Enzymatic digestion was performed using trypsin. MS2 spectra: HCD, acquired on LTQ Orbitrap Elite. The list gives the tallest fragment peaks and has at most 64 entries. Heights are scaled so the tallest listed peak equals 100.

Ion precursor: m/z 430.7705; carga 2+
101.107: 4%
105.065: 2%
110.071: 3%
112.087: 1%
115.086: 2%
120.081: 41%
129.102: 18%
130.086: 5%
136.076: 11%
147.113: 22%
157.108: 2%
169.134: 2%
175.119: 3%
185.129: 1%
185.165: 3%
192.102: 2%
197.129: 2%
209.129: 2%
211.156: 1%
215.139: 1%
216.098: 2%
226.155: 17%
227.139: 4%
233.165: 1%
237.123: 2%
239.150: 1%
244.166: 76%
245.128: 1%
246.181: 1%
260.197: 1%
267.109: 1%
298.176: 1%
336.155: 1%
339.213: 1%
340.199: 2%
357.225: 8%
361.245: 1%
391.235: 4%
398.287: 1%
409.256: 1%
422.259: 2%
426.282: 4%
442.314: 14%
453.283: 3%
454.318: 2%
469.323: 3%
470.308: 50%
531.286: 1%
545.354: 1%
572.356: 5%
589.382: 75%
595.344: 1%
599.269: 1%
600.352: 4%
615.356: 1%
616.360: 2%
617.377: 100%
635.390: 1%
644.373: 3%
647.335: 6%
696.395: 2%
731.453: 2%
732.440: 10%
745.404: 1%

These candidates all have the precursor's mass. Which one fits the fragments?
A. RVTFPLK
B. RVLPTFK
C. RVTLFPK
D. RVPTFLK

Answer: C

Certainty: good, 95%
Fragment annotation: b_5+ at 617.377; y_2+ at 244.166; a_5+ at 589.382; b_4+ at 470.308; F immonium at 120.081; y_1+ at 147.113; y_1-H2O+ at 129.102; y_2-H2O+ at 226.155; a_4+ at 442.314; b_3+ at 357.225; y_1-NH3+ at 130.086; y_3+ at 391.235; y_2-NH3+ at 227.139; K immonium at 101.107; b_5-NH3+ at 600.352; b_4-NH3+ at 453.283; precursor-NH3++ at 422.259; TL-H2O internal at 197.129; b_3-NH3+ at 340.199; TL internal at 215.139; FP internal at 245.128; R-NH3 immonium at 112.087; b_3-H2O+ at 339.213; b_2-NH3+ at 239.150